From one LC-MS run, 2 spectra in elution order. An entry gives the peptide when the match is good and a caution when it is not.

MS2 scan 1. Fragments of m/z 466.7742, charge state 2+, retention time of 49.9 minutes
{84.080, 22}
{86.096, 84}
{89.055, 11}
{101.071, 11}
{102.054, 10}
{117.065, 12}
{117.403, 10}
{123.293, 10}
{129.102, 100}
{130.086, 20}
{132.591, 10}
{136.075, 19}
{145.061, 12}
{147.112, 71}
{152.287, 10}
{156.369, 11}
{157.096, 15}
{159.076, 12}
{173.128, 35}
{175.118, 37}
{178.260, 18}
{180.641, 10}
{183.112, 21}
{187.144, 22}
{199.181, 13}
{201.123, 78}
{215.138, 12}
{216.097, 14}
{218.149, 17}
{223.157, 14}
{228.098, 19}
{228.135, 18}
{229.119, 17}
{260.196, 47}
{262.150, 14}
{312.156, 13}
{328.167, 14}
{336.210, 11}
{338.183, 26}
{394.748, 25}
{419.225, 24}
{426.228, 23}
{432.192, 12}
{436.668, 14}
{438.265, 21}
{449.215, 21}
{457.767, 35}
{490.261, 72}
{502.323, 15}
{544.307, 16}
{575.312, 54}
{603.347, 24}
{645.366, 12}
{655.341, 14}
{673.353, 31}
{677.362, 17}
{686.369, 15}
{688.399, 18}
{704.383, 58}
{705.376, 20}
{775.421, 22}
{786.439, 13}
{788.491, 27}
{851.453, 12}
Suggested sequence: no confident match

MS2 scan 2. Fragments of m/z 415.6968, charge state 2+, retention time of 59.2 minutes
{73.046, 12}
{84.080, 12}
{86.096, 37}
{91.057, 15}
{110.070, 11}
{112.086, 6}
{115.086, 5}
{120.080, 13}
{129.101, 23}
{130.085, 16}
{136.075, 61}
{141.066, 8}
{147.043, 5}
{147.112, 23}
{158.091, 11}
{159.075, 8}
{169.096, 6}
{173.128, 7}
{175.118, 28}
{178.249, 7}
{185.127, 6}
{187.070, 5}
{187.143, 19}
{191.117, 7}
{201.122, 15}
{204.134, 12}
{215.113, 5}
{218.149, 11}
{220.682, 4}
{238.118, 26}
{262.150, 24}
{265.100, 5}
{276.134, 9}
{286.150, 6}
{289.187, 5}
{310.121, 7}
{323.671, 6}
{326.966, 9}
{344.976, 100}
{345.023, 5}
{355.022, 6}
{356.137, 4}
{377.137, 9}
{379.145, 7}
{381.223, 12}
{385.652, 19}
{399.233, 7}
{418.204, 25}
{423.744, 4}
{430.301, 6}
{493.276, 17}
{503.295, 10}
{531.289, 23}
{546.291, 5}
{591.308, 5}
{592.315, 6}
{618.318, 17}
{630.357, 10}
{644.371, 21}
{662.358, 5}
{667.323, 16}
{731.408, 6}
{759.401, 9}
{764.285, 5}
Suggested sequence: YC[+71.0371]GFAAK (0.90)
Peak labels:
* 147.112 = y1+
* 218.149 = y2+
* 289.187 = y3+
* 493.276 = y5+
* 667.323 = y6+
* 129.101 = y1-H2O+
* 130.085 = y1-NH3+
* 201.122 = y2-NH3+
* 310.121 = a2+
* 276.134 = int(GFA)
* 379.145 = int(C[+71.0371]GF)
* 84.080 = Imm-K-NH3
* 120.080 = Imm-F
* 136.075 = Imm-Y

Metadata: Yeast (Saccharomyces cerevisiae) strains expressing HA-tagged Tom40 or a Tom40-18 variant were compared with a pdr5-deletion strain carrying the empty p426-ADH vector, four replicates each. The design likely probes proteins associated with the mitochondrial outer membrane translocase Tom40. The sample: organism: Saccharomyces cerevisiae. The protease used was trypsin. Fragmentation technique: HCD.